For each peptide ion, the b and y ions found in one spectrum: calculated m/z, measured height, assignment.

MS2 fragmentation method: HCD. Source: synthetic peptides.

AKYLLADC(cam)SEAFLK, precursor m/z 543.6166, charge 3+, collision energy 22
147.113 [2296] (y1+)
200.139 [2199] (b2+)
260.197 [1505] (y2+)
295.189 [405] (b5++)
304.176 [102] (y5++)
330.708 [745] (b6++)
347.692 [1014] (y6++)
363.203 [534] (b3+)
388.221 [2553] (b7++)
407.265 [1459] (y3+)
427.707 [4516] (y7++)
468.236 [924] (b8++)
476.287 [3518] (b4+)
478.302 [3769] (y4+)
485.221 [4899] (y8++)
520.740 [3537] (y9++)
577.282 [3696] (y10++)
589.371 [5688] (b5+)
607.345 [4499] (y5+)
611.792 [371] (b11++)
633.824 [336] (y11++)
660.408 [3452] (b6+)
685.326 [422] (b12++)
694.377 [9999] (y6+)
715.355 [1034] (y12++)
741.869 [207] (b13++)
775.435 [2727] (b7+)
779.403 [269] (y13++)
854.408 [3520] (y7+)
935.466 [536] (b8+)
969.435 [2705] (y8+)
1022.498 [304] (b9+)
1040.472 [1110] (y9+)
1151.540 [85] (b10+)
1153.556 [227] (y10+)
1222.577 [113] (b11+)
1369.646 [151] (b12+)

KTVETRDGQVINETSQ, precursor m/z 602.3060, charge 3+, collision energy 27
147.076 [9999] (y1+)
230.150 [222] (b2+)
234.108 [8144] (y2+)
329.218 [86] (b3+)
335.156 [699] (y3+)
415.722 [68] (b7++)
444.233 [22] (b8++)
458.261 [117] (b4+)
464.199 [96] (y4+)
508.262 [648] (b9++)
557.796 [2347] (b10++)
559.309 [50] (b5+)
578.242 [149] (y5+)
614.338 [2228] (b11++)
671.360 [1959] (b12++)
691.326 [82] (y6+)
715.410 [71] (b6+)
735.881 [3288] (b13++)
786.405 [3598] (b14++)
790.394 [108] (y7+)
829.921 [2068] (b15++)
830.437 [1651] (b7+)
1015.517 [146] (b9+)
1114.585 [335] (b10+)
1227.669 [420] (b11+)
1341.712 [58] (b12+)
1470.755 [45] (b13+)

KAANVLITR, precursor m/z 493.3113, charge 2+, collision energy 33
175.119 [1857] (y1+)
200.139 [842] (b2+)
271.176 [624] (b3+)
276.167 [843] (y2+)
385.219 [161] (b4+)
389.251 [1549] (y3+)
502.335 [4182] (y4+)
597.372 [306] (b6+)
601.403 [2333] (y5+)
710.456 [225] (b7+)
715.446 [3200] (y6+)
786.483 [8671] (y7+)
811.504 [115] (b8+)
857.520 [9999] (y8+)

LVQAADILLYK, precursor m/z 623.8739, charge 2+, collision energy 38
147.113 [4672] (y1+)
213.160 [4482] (b2+)
310.176 [9999] (y2+)
341.218 [2362] (b3+)
412.255 [461] (b4+)
423.260 [6318] (y3+)
483.293 [93] (b5+)
536.344 [5219] (y4+)
649.428 [2766] (y5+)
711.404 [192] (b7+)
764.455 [2082] (y6+)
835.492 [2456] (y7+)
906.529 [2756] (y8+)
1034.588 [1022] (y9+)
1133.656 [220] (y10+)

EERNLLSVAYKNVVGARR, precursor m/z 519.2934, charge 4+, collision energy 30
175.119 [2507] (y1+)
300.523 [179] (y8+++)
321.664 [796] (b5++)
329.211 [858] (y6++)
331.220 [152] (y2+)
354.877 [415] (y9+++)
378.206 [578] (b6++)
378.556 [1456] (y10+++)
386.233 [664] (y7++)
411.579 [975] (y11+++)
421.722 [768] (b7++)
440.590 [1123] (y12+++)
450.280 [1817] (y8++)
459.279 [436] (y4+)
471.256 [237] (b8++)
506.775 [223] (b9++)
529.237 [819] (b4+)
531.812 [3515] (y9++)
567.331 [9999] (y10++)
616.865 [3071] (y11++)
642.321 [3755] (b5+)
660.381 [6835] (y12++)
755.405 [1327] (b6+)
842.437 [1642] (b7+)
941.505 [513] (b8+)

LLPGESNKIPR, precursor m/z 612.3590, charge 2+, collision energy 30
175.119 [259] (y1+)
227.175 [493] (b2+)
272.172 [293] (y2+)
385.256 [142] (y3+)
422.238 [68] (y7++)
450.749 [291] (y8++)
499.275 [9999] (y9++)
555.817 [474] (y10++)
714.426 [200] (y6+)
900.490 [370] (y8+)
997.543 [1849] (y9+)

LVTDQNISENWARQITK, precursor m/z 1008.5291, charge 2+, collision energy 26
248.160 [2376] (y2+)
361.245 [689] (y3+)
557.293 [753] (b5+)
671.336 [1382] (b6+)
716.441 [770] (y6+)
784.420 [2357] (b7+)
794.416 [9999] (y13++)
828.410 [3630] (b14++)
851.929 [1885] (y14++)
884.952 [1318] (b15++)
902.453 [4858] (y15++)
935.476 [1160] (b16++)
1000.495 [7021] (b9+)
1016.564 [2324] (y8+)
1232.638 [3769] (y10+)

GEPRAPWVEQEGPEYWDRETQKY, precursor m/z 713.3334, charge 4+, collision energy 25
182.081 [1887] (y1+)
187.071 [2417] (b2+)
284.124 [238] (b3+)
304.661 [931] (b6++)
310.176 [1157] (y2+)
397.701 [1511] (b7++)
412.717 [203] (y6++)
440.225 [376] (b4+)
447.235 [2583] (b8++)
470.230 [149] (y7++)
505.569 [972] (y11+++)
511.262 [872] (b5+)
511.756 [2275] (b9++)
524.576 [294] (y12+++)
539.282 [205] (y4+)
563.270 [908] (y8++)
575.786 [1335] (b10++)
610.276 [708] (y14+++)
640.307 [1598] (b11++)
644.801 [812] (y9++)
668.325 [330] (y5+)
668.818 [679] (b12++)
686.313 [358] (y16+++)
709.323 [350] (y10++)
757.849 [3723] (y11++)
780.690 [189] (y18+++)
786.360 [9999] (y12++)
794.394 [4060] (b7+)
824.426 [871] (y6+)
850.881 [5424] (y13++)
856.403 [221] (y20+++)
888.754 [4838] (y21+++)
893.463 [3776] (b8+)
914.910 [3674] (y14++)
939.453 [431] (y7+)
979.432 [5112] (y15++)
1022.505 [1456] (b9+)
1028.966 [881] (y16++)
1125.532 [358] (y8+)
1150.564 [297] (b10+)

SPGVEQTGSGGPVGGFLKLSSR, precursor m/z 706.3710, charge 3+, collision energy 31
175.119 [883] (y1+)
185.092 [2756] (b2+)
242.114 [7245] (b3+)
262.151 [583] (y2+)
295.685 [569] (y5++)
341.182 [5375] (b4+)
349.183 [2489] (y3+)
352.227 [488] (y6++)
425.761 [556] (y7++)
454.272 [1283] (y8++)
462.267 [3435] (y4+)
470.225 [3225] (b5+)
482.782 [3347] (y9++)
532.317 [186] (y10++)
580.843 [3354] (y11++)
590.362 [3127] (y5+)
598.283 [1655] (b6+)
609.354 [2023] (y12++)
637.864 [3081] (y13++)
681.380 [2185] (y14++)
699.331 [1101] (b7+)
703.446 [2065] (y6+)
709.891 [9008] (y15++)
756.352 [328] (b8+)
760.415 [8783] (y16++)
824.444 [4743] (y17++)
843.384 [329] (b9+)
850.515 [833] (y7+)
888.966 [9999] (y18++)
907.536 [1839] (y8+)
938.500 [1093] (y19++)
957.427 [2472] (b11+)
964.557 [5776] (y9+)
967.010 [3635] (y20++)
1015.537 [225] (y21++)
1063.626 [842] (y10+)
1153.548 [289] (b13+)
1160.679 [1031] (y11+)
1217.700 [471] (y12+)
1267.591 [193] (b15+)
1274.722 [403] (y13+)
1361.754 [222] (y14+)
1414.660 [175] (b16+)
1418.775 [338] (y15+)
1519.823 [256] (y16+)
1527.744 [128] (b17+)

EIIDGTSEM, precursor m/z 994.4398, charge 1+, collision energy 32
150.058 [1250] (y1+)
243.134 [9999] (b2+)
279.101 [1033] (y2+)
356.218 [1013] (b3+)
366.133 [1527] (y3+)
467.181 [436] (y4+)
471.245 [1063] (b4+)
524.202 [388] (y5+)
528.266 [735] (b5+)
639.229 [701] (y6+)
752.313 [509] (y7+)

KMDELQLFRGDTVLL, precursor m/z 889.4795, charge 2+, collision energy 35
132.102 [1051] (y1+)
245.186 [6377] (y2+)
260.143 [2938] (b2+)
375.170 [5111] (b3+)
504.212 [2012] (b4+)
581.308 [1344] (b9++)
609.819 [537] (b10++)
617.296 [2687] (b5+)
667.332 [8371] (b11++)
717.856 [9999] (b12++)
745.355 [3434] (b6+)
767.390 [8972] (b13++)
773.452 [2642] (y7+)
823.932 [4449] (b14++)
858.439 [1444] (b7+)
920.520 [5384] (y8+)
1005.507 [589] (b8+)
1033.604 [6257] (y9+)
1161.663 [7940] (y10+)
1274.747 [4531] (y11+)
1333.657 [1839] (b11+)
1403.789 [2267] (y12+)
1434.705 [624] (b12+)
1518.816 [2848] (y13+)
1533.773 [718] (b13+)
1649.857 [507] (y14+)

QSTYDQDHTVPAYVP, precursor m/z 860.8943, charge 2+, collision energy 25
116.071 [4155] (y1+)
215.139 [3120] (y2+)
216.098 [613] (b2+)
317.146 [247] (b3+)
546.292 [960] (y5+)
588.252 [1110] (b10++)
672.297 [6855] (b12++)
753.828 [9999] (b13++)
803.363 [4780] (b14++)
1076.428 [619] (b9+)
1175.496 [5541] (b10+)
1343.586 [719] (b12+)
1506.650 [1769] (b13+)
1605.718 [751] (b14+)

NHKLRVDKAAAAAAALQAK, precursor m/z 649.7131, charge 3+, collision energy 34
147.113 [4267] (y1+)
218.150 [5268] (y2+)
252.109 [9999] (b2+)
346.208 [2907] (y3+)
374.732 [190] (b6++)
380.204 [655] (b3+)
432.246 [2407] (b7++)
459.293 [2134] (y4+)
478.780 [320] (y11++)
493.288 [471] (b4+)
496.293 [2047] (b8++)
530.330 [2551] (y5+)
531.812 [3244] (b9++)
542.827 [409] (y12++)
567.331 [3964] (b10++)
601.367 [3798] (y6+)
602.849 [3278] (b11++)
638.368 [3757] (b12++)
672.404 [5068] (y7+)
673.886 [3025] (b13++)
709.405 [3535] (b14++)
727.926 [509] (y15++)
743.441 [4550] (y8+)
744.923 [4668] (b15++)
784.468 [2196] (y16++)
801.465 [1601] (b16++)
814.478 [3144] (y9+)
848.515 [3977] (y17++)
863.485 [2195] (b7+)
865.495 [835] (b17++)
885.515 [2583] (y10+)
956.552 [1014] (y11+)
991.580 [776] (b8+)
1062.617 [369] (b9+)
1084.647 [605] (y12+)
1133.654 [430] (b10+)

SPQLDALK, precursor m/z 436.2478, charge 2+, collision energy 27
147.113 [1255] (y1+)
185.092 [1296] (b2+)
260.197 [474] (y2+)
313.151 [309] (b3+)
331.234 [944] (y3+)
344.205 [292] (y6++)
392.732 [9999] (y7++)
426.235 [167] (b4+)
446.261 [1135] (y4+)
541.262 [257] (b5+)
559.345 [2517] (y5+)
612.299 [308] (b6+)
687.404 [3403] (y6+)
725.383 [131] (b7+)
784.456 [543] (y7+)